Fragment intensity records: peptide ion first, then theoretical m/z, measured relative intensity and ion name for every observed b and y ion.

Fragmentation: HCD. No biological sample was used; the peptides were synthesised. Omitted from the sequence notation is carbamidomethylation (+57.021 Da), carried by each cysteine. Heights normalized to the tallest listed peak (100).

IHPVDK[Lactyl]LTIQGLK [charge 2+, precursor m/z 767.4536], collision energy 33
1283.757 : 100% y11+,
1274.710 : 2% b11+,
1186.704 : 9% y10+,
1089.630 : 1% b9+,
1087.636 : 18% y9+,
976.546 : 2% b8+,
972.609 : 8% y8+,
875.499 : 1% b7+,
772.493 : 8% y7+,
762.414 : 1% b6+,
710.912 : 6% y12++,
659.409 : 14% y6+,
642.382 : 16% y11++,
558.361 : 7% y5+,
445.277 : 9% y4+,
348.203 : 1% b3+,
317.218 : 5% y3+,
260.197 : 2% y2+,
251.150 : 81% b2+,
147.113 : 10% y1+

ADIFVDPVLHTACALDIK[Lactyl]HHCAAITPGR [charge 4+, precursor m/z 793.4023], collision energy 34
1498.741 : 2% b27++,
1371.181 : 3% b24++,
1362.689 : 2% y24++,
1313.155 : 12% y23++,
1279.120 : 3% b22++,
1208.631 : 4% b11+,
1207.115 : 2% y21++,
1033.855 : 2% y27+++,
999.497 : 2% b27+++,
948.139 : 3% b25+++,
914.456 : 37% b24+++,
908.795 : 6% y24+++,
875.772 : 100% y23+++,
837.430 : 2% y22+++,
805.079 : 4% y21+++,
685.399 : 14% y7+,
661.319 : 1% b6+,
614.362 : 8% y6+,
546.292 : 5% b5+,
543.325 : 5% y5+,
447.224 : 14% b4+,
430.241 : 19% y4+,
329.193 : 17% y3+,
300.155 : 57% b3+,
187.071 : 13% b2+,
175.119 : 11% y1+,
165.100 : 1% y3++

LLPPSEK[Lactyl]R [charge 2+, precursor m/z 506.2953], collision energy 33
785.415 : 32% y6+,
688.362 : 48% y5+,
591.310 : 9% y4+,
504.278 : 1% y3+,
393.211 : 100% y6++,
375.235 : 6% y2+,
344.685 : 31% y5++,
296.158 : 1% y4++,
227.175 : 5% b2+,
175.119 : 7% y1+

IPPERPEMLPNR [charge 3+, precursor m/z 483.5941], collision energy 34
950.476 : 2% b8+,
856.435 : 7% y7+,
668.346 : 17% y11++,
630.339 : 2% y5+,
619.819 : 100% y10++,
571.293 : 3% y9++,
506.771 : 4% y8++,
475.742 : 2% b8++,
386.215 : 4% y3+,
211.144 : 3% b2+,
175.119 : 11% y1+

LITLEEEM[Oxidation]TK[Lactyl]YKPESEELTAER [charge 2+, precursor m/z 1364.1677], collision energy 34
1752.865 : 7% y14+,
1651.817 : 8% y13+,
1451.701 : 27% y12+,
1288.638 : 29% y11+,
1160.543 : 100% y10+,
1063.490 : 4% y9+,
934.448 : 11% y8+,
828.435 : 5% b7+,
718.373 : 7% y6+,
589.330 : 9% y5+,
570.350 : 5% b5+,
476.246 : 6% y4+,
441.307 : 3% b4+,
375.199 : 5% y3+,
328.223 : 10% b3+,
304.162 : 3% y2+,
227.175 : 10% b2+,
175.119 : 13% y1+